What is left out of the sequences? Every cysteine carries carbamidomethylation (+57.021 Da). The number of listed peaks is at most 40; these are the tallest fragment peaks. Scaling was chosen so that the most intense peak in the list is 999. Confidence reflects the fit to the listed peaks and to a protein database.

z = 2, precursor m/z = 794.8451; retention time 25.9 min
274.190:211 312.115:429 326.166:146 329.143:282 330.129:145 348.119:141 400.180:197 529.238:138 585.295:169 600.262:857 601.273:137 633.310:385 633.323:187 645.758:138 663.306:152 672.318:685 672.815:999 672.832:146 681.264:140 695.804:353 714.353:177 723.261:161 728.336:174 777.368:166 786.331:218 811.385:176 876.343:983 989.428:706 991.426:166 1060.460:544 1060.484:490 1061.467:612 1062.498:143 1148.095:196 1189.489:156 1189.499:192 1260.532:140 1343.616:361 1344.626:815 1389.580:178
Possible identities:
1. AQEAEALY(ph)QACVR	very strong
Formula: C63H102N19O25PS; Theoretical neutral mass: 1587.6753 Da; Precursor mass error: +0.2 ppm; Matched intensity: 48%; Bond coverage: 8 of 12; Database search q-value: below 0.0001; From protein: GEM-interacting protein (GMIP, Q9P107); Protein positions: 264-276; Protein's organism: Homo sapiens; Residues the ladder does not order: A1-Q2, Q9-C11, V12-R13
Interpreted peaks: 274.190: y2 | 312.115: b3-NH3 | 329.143: b3 | 330.129: int. EAE | 400.180: b4 | 600.262: b6 | 633.310: y5 | 786.331: precursor-NH3²⁺ | 876.343: y6 | 989.428: y7 | 1060.460: y8 | 1061.467: y8+i | 1189.499: y9 | 1260.532: y10 | 1389.580: y11

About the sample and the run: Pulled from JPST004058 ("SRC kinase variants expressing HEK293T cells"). The sample is from Homo sapiens. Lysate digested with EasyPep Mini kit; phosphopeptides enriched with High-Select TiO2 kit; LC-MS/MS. Cleaved with trypsin.